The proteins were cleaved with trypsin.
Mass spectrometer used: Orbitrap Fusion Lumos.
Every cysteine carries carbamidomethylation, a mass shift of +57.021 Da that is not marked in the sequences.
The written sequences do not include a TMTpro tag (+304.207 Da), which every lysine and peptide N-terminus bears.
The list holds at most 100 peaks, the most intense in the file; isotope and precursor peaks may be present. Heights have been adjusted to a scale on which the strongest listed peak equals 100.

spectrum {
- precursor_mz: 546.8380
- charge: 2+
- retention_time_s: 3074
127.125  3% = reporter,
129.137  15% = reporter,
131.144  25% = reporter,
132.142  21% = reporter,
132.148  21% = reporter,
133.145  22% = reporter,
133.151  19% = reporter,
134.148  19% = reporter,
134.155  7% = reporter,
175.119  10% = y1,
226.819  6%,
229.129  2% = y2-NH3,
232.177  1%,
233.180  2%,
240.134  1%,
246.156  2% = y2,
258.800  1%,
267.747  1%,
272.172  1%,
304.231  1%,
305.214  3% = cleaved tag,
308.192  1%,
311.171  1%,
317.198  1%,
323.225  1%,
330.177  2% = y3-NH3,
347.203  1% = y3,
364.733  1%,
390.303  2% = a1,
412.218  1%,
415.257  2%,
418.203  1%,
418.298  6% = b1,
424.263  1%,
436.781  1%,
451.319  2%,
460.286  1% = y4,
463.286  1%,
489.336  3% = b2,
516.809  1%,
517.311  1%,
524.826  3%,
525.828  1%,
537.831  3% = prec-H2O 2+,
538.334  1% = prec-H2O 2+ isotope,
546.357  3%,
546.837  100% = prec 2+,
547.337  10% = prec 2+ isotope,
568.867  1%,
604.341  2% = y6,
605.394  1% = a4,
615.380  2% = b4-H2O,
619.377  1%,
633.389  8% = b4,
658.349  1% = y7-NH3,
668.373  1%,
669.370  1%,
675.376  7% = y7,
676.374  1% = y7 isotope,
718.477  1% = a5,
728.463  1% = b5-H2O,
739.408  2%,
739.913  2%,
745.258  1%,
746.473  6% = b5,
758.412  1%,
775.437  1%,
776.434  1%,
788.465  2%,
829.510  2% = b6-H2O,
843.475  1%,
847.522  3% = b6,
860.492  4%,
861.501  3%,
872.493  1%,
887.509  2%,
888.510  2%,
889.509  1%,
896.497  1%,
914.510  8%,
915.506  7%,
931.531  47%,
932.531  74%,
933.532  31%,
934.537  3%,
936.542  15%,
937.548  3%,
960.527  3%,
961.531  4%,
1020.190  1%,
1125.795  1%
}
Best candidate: LAGSLTAR
How sure: 99%
Also possible: nothing close
Mass error: -0.8 ppm | Intensity explained: 57% | Cleavages seen: 6 of 7 | Residues the ladder does not order: G3-S4